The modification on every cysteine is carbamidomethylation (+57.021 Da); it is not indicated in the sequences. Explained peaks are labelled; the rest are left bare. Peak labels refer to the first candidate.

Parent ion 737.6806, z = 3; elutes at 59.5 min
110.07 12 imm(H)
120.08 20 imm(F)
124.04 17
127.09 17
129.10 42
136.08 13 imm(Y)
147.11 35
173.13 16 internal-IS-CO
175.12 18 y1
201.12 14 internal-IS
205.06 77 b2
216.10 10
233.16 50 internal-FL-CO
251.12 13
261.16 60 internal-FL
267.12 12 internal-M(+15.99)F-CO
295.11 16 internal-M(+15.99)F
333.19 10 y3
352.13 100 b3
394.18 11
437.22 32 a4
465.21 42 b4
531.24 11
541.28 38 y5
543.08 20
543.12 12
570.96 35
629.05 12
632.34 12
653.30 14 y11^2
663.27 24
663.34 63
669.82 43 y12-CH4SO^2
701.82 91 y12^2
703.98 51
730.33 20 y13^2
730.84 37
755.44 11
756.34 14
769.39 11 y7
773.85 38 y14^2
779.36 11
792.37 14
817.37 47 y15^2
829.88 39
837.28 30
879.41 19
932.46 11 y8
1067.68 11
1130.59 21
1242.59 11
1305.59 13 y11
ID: GM(+15.99)FLISSGPPEM(+15.99)YEVHAASR
Estimated probability: 0.99
Other contenders: n/a
PTMs: oxidation on M2 and oxidation on M12
Formula: C96H147N25O31S2
Matched intensity: 58%
Backbone bonds with an ion: 13 of 19
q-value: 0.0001
Protein: Rho guanine nucleotide exchange factor 2 (Arhgef2, Q60875)
Position in protein: 538-557
Protein's organism: Mus musculus
Order taken from the database: G1-M2, P10-M12, E14-V15, H16-A17, A18-S19

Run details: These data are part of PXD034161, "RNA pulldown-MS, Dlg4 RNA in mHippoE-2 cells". Taxon: Mus musculus. Sample details: strain: mHippoE-2; material: hippocampal cell line lysate; extract: RNA pulldown, streptavidin-agarose, biotin elution. Proteolytic enzyme: trypsin. Spectra from Q Exactive HF.